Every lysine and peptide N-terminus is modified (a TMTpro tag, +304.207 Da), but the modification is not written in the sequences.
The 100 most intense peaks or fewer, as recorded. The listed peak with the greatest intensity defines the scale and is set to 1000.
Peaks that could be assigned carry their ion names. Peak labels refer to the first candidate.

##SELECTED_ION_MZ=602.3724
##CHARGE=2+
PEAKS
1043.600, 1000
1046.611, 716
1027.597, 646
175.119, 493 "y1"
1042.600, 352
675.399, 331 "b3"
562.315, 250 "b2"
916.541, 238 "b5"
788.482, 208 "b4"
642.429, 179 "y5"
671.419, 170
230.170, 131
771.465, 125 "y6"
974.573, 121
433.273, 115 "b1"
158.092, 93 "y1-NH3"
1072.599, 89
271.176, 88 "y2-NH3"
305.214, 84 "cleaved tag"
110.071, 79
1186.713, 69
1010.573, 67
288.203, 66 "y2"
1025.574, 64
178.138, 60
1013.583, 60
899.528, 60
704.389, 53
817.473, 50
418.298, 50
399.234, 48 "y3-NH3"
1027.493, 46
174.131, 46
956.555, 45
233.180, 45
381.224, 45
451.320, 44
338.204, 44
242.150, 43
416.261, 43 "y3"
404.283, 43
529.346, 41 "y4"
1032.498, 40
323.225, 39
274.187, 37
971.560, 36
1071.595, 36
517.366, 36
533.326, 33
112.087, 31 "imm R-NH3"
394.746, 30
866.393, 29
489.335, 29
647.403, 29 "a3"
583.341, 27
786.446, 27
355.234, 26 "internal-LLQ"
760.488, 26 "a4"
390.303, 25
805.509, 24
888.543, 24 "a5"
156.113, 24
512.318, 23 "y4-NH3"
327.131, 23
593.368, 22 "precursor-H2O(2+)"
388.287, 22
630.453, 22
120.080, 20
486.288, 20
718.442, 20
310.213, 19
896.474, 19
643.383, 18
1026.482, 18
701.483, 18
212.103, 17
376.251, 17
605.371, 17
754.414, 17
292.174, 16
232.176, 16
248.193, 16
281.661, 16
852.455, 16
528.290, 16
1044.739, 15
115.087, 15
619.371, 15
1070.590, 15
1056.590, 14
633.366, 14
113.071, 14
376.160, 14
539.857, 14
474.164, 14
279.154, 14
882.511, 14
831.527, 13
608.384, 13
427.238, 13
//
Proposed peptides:
- QELLQLR (fairly high)
Elemental formula: C47[13C]7H95N13[15N]2O15
Monoisotopic mass: 1202.7308 Da
Error: -0.4 ppm
Intensity explained: 33%
Neutral mass: 1202.730 Da
Residues the ladder does not order: none

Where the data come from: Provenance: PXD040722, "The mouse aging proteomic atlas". The sample was prepared from Mus musculus. The sample: strain: C57BL/6J; genotype: wild type; mixed in run: ages 6, 15, 24 and 30 months. Protease: trypsin. Source instrument: Orbitrap Fusion Lumos.